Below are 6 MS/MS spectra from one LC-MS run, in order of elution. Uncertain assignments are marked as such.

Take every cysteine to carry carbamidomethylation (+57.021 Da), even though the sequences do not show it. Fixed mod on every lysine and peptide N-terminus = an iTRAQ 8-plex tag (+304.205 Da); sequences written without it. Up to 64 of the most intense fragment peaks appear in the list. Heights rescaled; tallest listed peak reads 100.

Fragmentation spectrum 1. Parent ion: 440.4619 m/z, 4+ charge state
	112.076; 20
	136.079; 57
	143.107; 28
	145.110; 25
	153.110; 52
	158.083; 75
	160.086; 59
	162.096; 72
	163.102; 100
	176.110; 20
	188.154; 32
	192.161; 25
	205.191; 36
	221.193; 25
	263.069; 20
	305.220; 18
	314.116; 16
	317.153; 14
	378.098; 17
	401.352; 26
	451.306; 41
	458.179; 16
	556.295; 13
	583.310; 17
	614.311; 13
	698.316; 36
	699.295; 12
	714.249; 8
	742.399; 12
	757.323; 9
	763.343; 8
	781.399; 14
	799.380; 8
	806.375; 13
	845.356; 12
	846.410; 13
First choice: YDDM(+15.99)ATCMK (prob. 0.75); or YDDMATCM(+15.99)K (prob. 0.10)
Localization is not certain.
Protein: 14-3-3 protein theta (YWHAB, A0ABI7VTP6) | Observed mass: 1757.818 Da
Marked peaks (best match): 698.32 is b3; 583.31 is b2; 742.40 is y3; 845.36 is b4

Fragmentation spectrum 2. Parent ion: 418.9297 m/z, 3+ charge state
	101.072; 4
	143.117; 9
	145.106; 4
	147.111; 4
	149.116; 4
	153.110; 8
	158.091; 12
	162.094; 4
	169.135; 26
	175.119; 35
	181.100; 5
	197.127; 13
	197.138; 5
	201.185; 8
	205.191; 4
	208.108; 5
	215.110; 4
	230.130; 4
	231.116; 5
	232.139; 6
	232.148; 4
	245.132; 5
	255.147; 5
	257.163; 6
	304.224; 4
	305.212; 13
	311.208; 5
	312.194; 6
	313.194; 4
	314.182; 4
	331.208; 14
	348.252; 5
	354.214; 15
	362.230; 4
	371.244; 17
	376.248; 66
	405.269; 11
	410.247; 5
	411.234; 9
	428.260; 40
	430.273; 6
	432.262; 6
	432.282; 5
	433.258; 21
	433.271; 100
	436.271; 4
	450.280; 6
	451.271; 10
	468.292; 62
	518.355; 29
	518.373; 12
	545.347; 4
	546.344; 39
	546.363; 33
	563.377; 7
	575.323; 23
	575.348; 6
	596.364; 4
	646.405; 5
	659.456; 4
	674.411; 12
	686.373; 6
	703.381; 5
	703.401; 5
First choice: AGLLQPPVR (prob. 0.98)
Modified residues: only the fixed ones | Calculated monoisotopic mass: 1253.7763 Da | Protein: SAP domain-containing protein (CCAR1, A0ABI7XTY3) | Observed mass: 1253.767 Da | Residues the ladder does not order: L4-Q5, P7-V8
Marked peaks: 433.27 is b2; 376.25 is b1; 468.29 is y4; 175.12 is y1; 546.36 is b3; 518.36 is a3; 169.14 is int(PV-28); 371.24 is y3; 354.21 is y3-17; 197.13 is int(PV); 305.21 is cleaved tag; 158.09 is y1-17; 405.27 is a2; 451.27 is y4-17; 450.28 is y4-18; 257.16 is y2-17; 348.25 is a1; 101.07 is imm Q

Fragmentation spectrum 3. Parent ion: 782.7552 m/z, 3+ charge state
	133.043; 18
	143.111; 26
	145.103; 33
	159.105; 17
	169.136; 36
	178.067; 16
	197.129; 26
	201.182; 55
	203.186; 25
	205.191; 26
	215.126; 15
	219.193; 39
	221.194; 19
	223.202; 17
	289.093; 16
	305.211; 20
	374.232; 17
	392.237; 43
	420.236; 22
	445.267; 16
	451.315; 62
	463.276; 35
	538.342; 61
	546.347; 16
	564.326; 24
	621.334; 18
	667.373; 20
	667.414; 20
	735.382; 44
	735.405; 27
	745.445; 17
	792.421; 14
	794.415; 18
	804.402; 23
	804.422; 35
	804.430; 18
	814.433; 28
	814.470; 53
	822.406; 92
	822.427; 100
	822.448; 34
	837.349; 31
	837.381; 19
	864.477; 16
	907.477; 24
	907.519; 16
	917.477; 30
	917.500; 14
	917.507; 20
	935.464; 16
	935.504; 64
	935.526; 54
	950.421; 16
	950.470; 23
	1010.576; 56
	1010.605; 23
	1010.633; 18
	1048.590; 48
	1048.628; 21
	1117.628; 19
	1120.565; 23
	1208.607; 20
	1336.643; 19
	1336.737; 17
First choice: SATGNSILCQPVFESK (prob. 0.99)
Modified residues: only the fixed ones | Calculated monoisotopic mass: 2345.2511 Da | Protein: GTPase, IMAP family member 5 (GIMAP5, A0ABI8AB90) | Observed mass: 2345.244 Da | Residues the ladder does not order: G4-N5, P11-V12, F13-E14
Marked peaks: 822.43 is b6; 935.50 is b7; 451.32 is y1; 538.34 is y2; 1010.58 is y6; 814.47 is y4; 1048.59 is b8; 392.24 is b1; 463.28 is b2; 804.42 is b6-18; 735.41 is b5; 564.33 is b3; 1208.61 is b9; 305.21 is cleaved tag; 133.04 is imm C(cam); 445.27 is b2-18; 917.50 is b7-18

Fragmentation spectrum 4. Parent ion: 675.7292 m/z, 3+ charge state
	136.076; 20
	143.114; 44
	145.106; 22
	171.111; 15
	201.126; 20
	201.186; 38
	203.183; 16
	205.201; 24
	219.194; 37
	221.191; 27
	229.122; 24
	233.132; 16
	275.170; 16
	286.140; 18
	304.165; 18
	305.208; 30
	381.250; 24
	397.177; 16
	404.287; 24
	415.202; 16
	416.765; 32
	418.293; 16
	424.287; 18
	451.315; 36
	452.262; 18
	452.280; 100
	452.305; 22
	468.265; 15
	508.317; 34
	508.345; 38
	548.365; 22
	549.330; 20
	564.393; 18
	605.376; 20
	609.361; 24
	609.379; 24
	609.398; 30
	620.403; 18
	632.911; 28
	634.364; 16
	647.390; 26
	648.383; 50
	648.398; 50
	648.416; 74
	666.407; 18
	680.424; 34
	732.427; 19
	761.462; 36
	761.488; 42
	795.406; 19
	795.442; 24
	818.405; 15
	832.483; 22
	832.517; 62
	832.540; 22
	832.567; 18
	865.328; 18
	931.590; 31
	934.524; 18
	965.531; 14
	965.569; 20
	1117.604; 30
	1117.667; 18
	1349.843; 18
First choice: FPVIAVEGLDATGK (prob. 0.99)
Modified residues: only the fixed ones | Calculated monoisotopic mass: 2024.1768 Da | Protein: Thymidylate kinase-like domain-containing protein (CMPK2, A0ABI7VR26) | Observed mass: 2024.166 Da | Residues the ladder does not order: none
Marked peaks: 452.28 is b1; 832.52 is b5; 648.40 is b3; 761.49 is b4; 508.35 is y2; 451.32 is y1; 680.42 is y4; 931.59 is b6; 381.25 is int(PVIA); 609.36 is int(PVIAVE); 609.38 is y3; 795.44 is y5; 549.33 is b2; 965.57 is y7; 286.14 is int(VEG); 424.29 is a1; 620.40 is a3; 1117.67 is b8

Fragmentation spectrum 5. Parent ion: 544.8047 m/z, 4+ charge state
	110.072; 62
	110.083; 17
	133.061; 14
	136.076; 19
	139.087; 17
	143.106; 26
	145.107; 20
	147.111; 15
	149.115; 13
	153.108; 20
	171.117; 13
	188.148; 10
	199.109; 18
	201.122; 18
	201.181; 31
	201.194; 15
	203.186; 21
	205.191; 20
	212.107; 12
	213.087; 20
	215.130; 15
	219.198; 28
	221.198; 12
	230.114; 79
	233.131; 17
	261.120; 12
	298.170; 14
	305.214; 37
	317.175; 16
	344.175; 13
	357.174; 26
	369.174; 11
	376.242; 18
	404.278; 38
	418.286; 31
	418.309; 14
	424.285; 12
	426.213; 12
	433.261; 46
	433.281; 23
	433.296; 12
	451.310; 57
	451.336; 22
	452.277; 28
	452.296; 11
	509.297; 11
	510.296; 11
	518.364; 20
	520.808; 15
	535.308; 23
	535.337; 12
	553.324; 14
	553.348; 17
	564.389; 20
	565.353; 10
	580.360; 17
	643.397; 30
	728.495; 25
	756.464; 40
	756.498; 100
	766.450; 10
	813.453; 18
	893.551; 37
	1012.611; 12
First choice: FTPYLQDLQSDLK (prob. 0.90)
Modified residues: only the fixed ones | Calculated monoisotopic mass: 2175.2037 Da | Protein: SAM domain-containing protein (SAMD9L, A0ABI7WMZ1) | Observed mass: 2175.190 Da | Residues the ladder does not order: P3-Y4, L5-Q9, S10-D11
Marked peaks: 451.31 is y1; 452.28 is b1; 535.31 is b2-18; 564.39 is y2; 136.08 is imm Y; 813.45 is b4; 553.32 is b2; 424.29 is a1; 766.45 is y4

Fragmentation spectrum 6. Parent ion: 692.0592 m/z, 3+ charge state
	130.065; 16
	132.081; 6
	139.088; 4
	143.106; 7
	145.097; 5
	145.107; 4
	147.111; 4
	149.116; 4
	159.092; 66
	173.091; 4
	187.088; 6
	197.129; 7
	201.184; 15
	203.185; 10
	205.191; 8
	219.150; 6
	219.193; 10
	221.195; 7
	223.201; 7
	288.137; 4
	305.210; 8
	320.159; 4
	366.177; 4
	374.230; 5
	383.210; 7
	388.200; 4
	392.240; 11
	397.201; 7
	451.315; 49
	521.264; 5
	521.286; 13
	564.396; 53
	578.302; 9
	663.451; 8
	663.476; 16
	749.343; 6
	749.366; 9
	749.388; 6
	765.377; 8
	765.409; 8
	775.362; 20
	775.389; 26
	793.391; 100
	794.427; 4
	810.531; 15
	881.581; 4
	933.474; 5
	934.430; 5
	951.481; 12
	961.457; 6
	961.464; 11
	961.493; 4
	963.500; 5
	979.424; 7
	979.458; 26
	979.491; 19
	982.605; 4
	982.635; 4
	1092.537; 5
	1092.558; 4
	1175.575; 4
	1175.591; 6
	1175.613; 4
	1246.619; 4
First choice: SEGNTWLTAFVLK (prob. 0.99)
Modified residues: only the fixed ones | Calculated monoisotopic mass: 2073.1720 Da | Observed mass: 2073.156 Da | Residues the ladder does not order: N4-T5
Marked peaks: 793.39 is b5; 159.09 is imm W; 564.40 is y2; 451.32 is y1; 775.39 is b5-18; 979.49 is b6; 663.48 is y3; 810.53 is y4; 521.29 is b2; 951.48 is a6; 392.24 is b1; 961.46 is b6-18; 578.30 is b3; 305.21 is cleaved tag; 1175.59 is b8-18; 145.10 is int(TA-28); 1246.62 is b9-18; 881.58 is y5; 320.16 is int(TAF); 982.64 is y6; 1092.56 is b7; 173.09 is int(TA)

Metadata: Sampled organism(s): Felis catus. Conditions of this sample: time: 7 days post-infection. The sample was digested using trypsin. Acquisition was done on TripleTOF 5600.